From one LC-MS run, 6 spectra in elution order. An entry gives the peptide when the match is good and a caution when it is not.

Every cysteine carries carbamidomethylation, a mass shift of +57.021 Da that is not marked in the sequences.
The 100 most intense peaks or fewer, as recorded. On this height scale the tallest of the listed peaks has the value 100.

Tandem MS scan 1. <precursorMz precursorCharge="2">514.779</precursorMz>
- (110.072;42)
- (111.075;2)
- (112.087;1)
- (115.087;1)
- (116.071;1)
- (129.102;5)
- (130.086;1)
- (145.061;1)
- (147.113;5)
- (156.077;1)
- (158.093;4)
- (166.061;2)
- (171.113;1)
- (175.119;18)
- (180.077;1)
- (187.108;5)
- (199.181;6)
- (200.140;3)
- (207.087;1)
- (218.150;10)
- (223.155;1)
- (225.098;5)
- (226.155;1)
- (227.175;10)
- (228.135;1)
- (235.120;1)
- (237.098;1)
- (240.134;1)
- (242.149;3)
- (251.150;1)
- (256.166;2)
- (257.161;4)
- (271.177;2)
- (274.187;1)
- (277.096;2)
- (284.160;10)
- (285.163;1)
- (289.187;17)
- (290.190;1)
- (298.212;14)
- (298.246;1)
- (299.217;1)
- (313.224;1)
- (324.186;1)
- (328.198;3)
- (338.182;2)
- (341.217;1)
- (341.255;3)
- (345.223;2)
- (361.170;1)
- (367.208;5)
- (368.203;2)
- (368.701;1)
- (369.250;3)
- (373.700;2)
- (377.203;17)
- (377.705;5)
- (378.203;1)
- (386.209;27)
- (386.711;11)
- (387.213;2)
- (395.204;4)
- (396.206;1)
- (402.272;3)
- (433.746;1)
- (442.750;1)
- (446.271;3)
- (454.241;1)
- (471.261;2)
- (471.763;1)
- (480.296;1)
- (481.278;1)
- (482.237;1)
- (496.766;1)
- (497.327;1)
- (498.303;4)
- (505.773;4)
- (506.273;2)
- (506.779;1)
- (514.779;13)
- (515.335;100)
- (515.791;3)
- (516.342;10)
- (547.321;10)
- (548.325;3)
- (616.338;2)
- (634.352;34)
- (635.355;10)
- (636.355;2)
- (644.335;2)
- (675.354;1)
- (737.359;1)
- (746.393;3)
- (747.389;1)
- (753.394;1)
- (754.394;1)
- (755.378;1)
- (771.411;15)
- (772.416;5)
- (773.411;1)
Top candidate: SGIHSTTAVR
Est. probability: 0.99
What each peak is: 175.12 = y1; 274.19 = y2; 345.22 = y3; 446.27 = y4; 547.32 = y5; 634.35 = y6; 771.41 = y7; 386.21 = y7++; 442.75 = y8++; 471.26 = y9++; 145.06 = b2; 395.20 = b4; 482.24 = b5; 755.38 = b8; 158.09 = y1-NH3; 257.16 = y2-NH3; 328.20 = y3-NH3; 616.34 = y6-H2O; 753.39 = y7-H2O; 377.20 = y7-H2O++; 433.75 = y8-H2O++; 240.13 = b3-H2O; 737.36 = b8-H2O; 367.21 = a4; 454.24 = a5; 505.77 = precursor-H2O++; 514.78 = precursor++; 171.11 = internal GI; 207.09 = internal HS-H2O; 223.16 = internal IH-CO; 225.10 = internal HS; 251.15 = internal IH; 338.18 = internal IHS; 361.17 = internal STTA; 110.07 = imm. H; 112.09 = imm. R-NH3; 111.08 = imm. H iso1; 377.71 = y7-H2O++ iso1; 386.71 = y7++ iso1; 387.21 = y7++ iso2; 396.21 = b4 iso1; 471.76 = y9++ iso1; 506.27 = precursor-H2O++ iso1; 506.78 = precursor-H2O++ iso2; 548.33 = y5 iso1; 635.36 = y6 iso1; 636.36 = y6 iso2; 754.39 = y7-H2O iso1; 772.42 = y7 iso1

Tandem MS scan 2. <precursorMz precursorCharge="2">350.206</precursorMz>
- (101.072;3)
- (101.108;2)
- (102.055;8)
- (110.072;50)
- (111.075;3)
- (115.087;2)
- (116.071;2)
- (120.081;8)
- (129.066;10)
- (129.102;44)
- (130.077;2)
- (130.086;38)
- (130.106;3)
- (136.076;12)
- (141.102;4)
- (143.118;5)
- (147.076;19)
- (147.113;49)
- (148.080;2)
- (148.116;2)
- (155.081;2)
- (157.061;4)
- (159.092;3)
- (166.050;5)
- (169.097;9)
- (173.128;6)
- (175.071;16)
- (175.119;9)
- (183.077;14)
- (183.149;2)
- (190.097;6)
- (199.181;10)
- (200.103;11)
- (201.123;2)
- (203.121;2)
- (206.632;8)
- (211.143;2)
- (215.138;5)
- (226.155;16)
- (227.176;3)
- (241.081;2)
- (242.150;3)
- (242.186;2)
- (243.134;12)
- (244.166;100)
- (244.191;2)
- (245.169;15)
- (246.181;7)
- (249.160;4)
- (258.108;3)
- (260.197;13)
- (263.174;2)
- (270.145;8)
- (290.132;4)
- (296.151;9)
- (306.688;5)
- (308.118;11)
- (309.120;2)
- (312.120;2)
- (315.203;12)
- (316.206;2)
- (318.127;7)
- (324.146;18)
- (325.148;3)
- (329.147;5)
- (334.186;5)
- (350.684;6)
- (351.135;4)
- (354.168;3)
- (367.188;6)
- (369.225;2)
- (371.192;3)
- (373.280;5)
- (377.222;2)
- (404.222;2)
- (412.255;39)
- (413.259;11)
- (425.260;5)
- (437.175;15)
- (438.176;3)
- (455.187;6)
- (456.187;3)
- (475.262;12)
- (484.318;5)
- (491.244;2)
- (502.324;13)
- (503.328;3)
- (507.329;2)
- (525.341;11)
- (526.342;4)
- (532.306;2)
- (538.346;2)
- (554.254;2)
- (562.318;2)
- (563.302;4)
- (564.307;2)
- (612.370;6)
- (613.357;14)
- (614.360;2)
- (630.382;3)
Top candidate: SSLPAPK
Est. probability: 0.99
What each peak is: 147.11 = y1; 244.17 = y2; 315.20 = y3; 412.26 = y4; 206.63 = y4++; 525.34 = y5; 263.17 = y5++; 612.37 = y6; 306.69 = y6++; 175.07 = b2; 129.10 = y1-H2O; 130.09 = y1-NH3; 226.16 = y2-H2O; 157.06 = b2-H2O; 270.15 = b3-H2O; 147.08 = a2; 101.11 = imm. K; 130.11 = y1-H2O iso1; 148.08 = a2 iso1; 148.12 = y1 iso1; 245.17 = y2 iso1; 316.21 = y3 iso1; 413.26 = y4 iso1; 526.34 = y5 iso1

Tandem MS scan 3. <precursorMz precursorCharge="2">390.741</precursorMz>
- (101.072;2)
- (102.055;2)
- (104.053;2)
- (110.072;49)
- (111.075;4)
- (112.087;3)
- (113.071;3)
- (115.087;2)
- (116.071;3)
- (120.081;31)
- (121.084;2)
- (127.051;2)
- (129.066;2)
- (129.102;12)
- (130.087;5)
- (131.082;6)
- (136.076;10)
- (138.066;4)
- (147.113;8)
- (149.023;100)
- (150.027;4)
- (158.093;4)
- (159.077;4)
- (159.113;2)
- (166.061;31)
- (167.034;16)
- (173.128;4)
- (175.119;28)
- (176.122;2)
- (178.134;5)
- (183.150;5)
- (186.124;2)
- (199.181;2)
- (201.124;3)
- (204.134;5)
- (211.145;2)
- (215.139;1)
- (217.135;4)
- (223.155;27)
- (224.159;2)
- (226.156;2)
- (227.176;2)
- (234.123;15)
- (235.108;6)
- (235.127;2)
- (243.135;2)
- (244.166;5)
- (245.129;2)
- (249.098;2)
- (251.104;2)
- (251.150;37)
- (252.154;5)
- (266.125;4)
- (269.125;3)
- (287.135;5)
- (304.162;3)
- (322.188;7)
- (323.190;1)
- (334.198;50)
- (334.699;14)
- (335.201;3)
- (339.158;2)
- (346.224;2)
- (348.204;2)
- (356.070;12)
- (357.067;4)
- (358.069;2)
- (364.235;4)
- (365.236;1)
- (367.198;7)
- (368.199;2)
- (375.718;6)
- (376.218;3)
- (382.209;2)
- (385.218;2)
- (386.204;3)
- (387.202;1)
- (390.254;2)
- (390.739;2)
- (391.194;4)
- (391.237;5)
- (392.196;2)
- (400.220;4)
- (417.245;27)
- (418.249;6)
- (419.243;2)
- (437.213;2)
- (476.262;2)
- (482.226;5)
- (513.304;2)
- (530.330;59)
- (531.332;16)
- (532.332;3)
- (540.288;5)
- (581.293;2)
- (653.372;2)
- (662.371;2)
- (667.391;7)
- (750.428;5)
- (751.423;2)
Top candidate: HIIAGAAK
Est. probability: 0.55
Other candidates: IHIAGAAK, probability 0.15
These differ by one swap of neighbours.
What each peak is for the first candidate: 147.11 = y1; 417.25 = y5; 530.33 = y6; 251.15 = b2; 364.24 = b3; 129.10 = y1-H2O; 130.09 = y1-NH3; 201.12 = y2-NH3; 400.22 = y5-NH3; 513.30 = y6-NH3; 346.22 = b3-H2O; 223.16 = a2; 390.74 = precursor++; 110.07 = imm. H; 111.08 = imm. H iso1; 224.16 = a2 iso1; 252.15 = b2 iso1; 365.24 = b3 iso1; 418.25 = y5 iso1; 531.33 = y6 iso1; 532.33 = y6 iso2

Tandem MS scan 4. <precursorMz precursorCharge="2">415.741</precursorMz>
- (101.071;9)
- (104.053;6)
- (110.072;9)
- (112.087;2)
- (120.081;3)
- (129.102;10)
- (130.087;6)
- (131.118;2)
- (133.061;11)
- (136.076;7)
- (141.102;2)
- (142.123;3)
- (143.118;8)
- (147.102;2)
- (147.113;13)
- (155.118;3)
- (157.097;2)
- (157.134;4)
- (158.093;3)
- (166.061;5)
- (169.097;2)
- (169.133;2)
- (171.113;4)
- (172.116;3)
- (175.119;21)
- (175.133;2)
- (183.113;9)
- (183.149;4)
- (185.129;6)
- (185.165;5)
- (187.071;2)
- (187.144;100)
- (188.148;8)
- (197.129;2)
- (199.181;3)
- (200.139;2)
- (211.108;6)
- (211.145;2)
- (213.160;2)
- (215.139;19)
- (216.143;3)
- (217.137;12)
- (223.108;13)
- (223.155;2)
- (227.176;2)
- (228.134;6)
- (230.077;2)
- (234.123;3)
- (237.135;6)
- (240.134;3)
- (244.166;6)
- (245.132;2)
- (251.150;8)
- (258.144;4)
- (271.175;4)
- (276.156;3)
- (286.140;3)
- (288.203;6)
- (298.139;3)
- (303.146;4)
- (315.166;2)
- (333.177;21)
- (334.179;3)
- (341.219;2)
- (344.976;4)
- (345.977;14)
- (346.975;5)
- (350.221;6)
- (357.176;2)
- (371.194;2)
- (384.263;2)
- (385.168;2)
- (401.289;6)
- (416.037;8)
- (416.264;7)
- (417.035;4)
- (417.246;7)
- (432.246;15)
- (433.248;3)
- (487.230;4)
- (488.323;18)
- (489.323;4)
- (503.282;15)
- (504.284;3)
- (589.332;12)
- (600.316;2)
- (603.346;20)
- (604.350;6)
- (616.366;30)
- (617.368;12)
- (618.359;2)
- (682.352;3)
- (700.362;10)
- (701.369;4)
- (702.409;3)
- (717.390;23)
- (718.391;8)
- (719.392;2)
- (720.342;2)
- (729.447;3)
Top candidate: LNDSLLR
Est. probability: 0.99
What each peak is: 175.12 = y1; 288.20 = y2; 401.29 = y3; 488.32 = y4; 603.35 = y5; 717.39 = y6; 228.13 = b2; 158.09 = y1-NH3; 271.18 = y2-NH3; 384.26 = y3-NH3; 700.36 = y6-NH3; 211.11 = b2-NH3; 200.14 = a2; 315.17 = a3; 112.09 = imm. R-NH3; 489.32 = y4 iso1; 604.35 = y5 iso1; 701.37 = y6-NH3 iso1; 718.39 = y6 iso1; 719.39 = y6 iso2
Likely interfering peptide: TLLAVGEK (2+), giving 147.11 = y1; 215.14 = b2; 276.16 = y2; 333.18 = y3; 432.25 = y4; 503.28 = y5; 616.37 = y6; 729.45 = y7

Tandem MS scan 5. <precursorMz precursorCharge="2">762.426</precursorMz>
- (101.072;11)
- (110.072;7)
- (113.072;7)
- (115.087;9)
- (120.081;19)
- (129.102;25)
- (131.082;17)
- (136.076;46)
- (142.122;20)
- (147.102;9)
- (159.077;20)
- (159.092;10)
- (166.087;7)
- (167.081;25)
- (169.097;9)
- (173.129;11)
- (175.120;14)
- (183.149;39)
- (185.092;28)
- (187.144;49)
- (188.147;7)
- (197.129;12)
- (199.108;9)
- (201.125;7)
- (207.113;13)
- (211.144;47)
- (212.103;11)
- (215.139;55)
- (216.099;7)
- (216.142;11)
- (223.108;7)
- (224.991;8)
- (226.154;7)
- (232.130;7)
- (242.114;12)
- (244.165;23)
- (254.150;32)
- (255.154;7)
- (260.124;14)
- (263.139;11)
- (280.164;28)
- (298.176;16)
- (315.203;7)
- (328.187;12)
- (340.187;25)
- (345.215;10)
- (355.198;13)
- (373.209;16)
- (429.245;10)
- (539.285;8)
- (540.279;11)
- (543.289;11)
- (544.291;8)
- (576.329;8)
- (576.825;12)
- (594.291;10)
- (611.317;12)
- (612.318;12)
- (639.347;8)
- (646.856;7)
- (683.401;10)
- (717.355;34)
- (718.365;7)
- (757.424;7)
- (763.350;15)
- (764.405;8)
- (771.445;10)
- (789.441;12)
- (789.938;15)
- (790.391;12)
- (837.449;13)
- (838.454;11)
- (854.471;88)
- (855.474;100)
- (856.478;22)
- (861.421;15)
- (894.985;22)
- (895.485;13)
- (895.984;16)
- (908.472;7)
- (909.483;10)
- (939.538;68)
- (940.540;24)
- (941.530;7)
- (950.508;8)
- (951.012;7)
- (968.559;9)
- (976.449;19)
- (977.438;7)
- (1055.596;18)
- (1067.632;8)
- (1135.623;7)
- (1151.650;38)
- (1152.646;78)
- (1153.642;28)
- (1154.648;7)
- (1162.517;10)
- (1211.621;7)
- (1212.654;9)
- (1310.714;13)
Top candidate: LTGTPSLPTLNNAPK
Est. probability: 0.99
What each peak is: 244.17 = y2; 315.20 = y3; 429.25 = y4; 543.29 = y5; 757.42 = y7; 854.47 = y8; 1151.65 = y11; 576.33 = y11++; 215.14 = b2; 373.21 = b4; 129.10 = y1-H2O; 226.15 = y2-H2O; 298.18 = y3-NH3; 639.35 = y6-NH3; 837.45 = y8-NH3; 646.86 = y13-NH3++; 197.13 = b2-H2O; 254.15 = b3-H2O; 355.20 = b4-H2O; 539.29 = b6-H2O; 187.14 = a2; 345.22 = a4; 242.11 = internal TGT-H2O; 260.12 = internal TGT; 540.28 = internal PTLNN; 611.32 = internal PTLNNA; 188.15 = a2 iso1; 216.14 = b2 iso1; 255.15 = b3-H2O iso1; 544.29 = y5 iso1; 838.45 = y8-NH3 iso1

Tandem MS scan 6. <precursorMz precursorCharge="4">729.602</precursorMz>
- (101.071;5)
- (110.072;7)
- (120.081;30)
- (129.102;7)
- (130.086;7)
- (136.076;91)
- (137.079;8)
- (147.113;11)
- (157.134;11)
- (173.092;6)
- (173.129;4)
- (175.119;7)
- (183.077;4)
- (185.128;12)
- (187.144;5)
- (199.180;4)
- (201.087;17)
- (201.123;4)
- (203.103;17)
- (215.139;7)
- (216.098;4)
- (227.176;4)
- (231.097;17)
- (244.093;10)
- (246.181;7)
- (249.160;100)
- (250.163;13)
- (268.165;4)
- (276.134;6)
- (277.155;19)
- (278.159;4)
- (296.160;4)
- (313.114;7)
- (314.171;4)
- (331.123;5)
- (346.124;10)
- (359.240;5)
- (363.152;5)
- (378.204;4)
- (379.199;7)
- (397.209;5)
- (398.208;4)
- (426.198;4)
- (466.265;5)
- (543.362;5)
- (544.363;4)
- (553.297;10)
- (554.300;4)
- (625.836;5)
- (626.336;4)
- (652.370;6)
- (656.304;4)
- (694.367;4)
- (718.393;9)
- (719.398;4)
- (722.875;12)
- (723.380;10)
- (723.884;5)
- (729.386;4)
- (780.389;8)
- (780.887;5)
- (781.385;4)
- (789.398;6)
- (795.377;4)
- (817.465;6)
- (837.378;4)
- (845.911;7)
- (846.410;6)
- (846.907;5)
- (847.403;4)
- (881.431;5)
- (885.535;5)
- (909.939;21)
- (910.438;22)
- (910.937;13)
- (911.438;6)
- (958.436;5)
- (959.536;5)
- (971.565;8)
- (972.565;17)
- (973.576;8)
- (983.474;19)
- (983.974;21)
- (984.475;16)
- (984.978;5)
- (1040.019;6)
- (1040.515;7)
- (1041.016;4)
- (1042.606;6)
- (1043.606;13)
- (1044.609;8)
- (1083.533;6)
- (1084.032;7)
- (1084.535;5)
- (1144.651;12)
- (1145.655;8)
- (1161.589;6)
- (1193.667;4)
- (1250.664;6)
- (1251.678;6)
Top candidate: YITEDQSLFGAMDGHGPHGHLVSGYVK
Est. probability: 0.99
What each peak is: 147.11 = y1; 246.18 = y2; 466.27 = y4; 553.30 = y5; 652.37 = y6; 959.54 = y9; 1250.66 = y12; 625.84 = y12++; 694.37 = y13++; 722.88 = y14++; 780.39 = y15++; 845.91 = y16++; 881.43 = y17++; 909.94 = y18++; 983.47 = y19++; 1040.02 = y20++; 1083.53 = y21++; 277.16 = b2; 378.20 = b3; 129.10 = y1-H2O; 130.09 = y1-NH3; 249.16 = a2; 173.13 = internal SL-CO; 187.14 = internal IT-CO; 201.12 = internal SL; 203.10 = internal TE-CO; 215.14 = internal IT; 216.10 = internal QS; 231.10 = internal TE; 244.09 = internal DQ; 276.13 = internal FGA; 313.11 = internal DQS-H2O; 331.12 = internal DQS; 346.12 = internal TED; 101.07 = imm. Q; 110.07 = imm. H; 120.08 = imm. F; 136.08 = imm. Y; 137.08 = imm. Y iso1; 250.16 = a2 iso1; 278.16 = b2 iso1; 554.30 = y5 iso1; 626.34 = y12++ iso1; 723.38 = y14++ iso1; 723.88 = y14++ iso2; 780.89 = y15++ iso1; 781.39 = y15++ iso2; 846.41 = y16++ iso1; 846.91 = y16++ iso2; 847.40 = y16++ iso3; 910.44 = y18++ iso1; 910.94 = y18++ iso2; 911.44 = y18++ iso3; 983.97 = y19++ iso1; 984.48 = y19++ iso2; 984.98 = y19++ iso3; 1040.52 = y20++ iso1; 1041.02 = y20++ iso2; 1084.03 = y21++ iso1; 1084.54 = y21++ iso2; 1251.68 = y12 iso1
Likely interfering peptide: EALTASNNLALALR (2+), giving 175.12 = y1; 201.09 = b2; 314.17 = b3; 359.24 = y3; 543.36 = y5; 971.57 = y9; 1042.61 = y10

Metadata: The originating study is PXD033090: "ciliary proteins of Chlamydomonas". The sample is from Chlamydomonas reinhardtii. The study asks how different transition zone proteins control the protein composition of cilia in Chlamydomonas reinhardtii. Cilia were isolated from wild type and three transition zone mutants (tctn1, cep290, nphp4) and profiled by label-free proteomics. Experimental condition: strain: 21gr (CC-1690, mt+); genotype: wild type; material: cilia. The protein sample was treated with trypsin for digestion. Mass spectrometer Q Exactive HF, fragmentation HCD.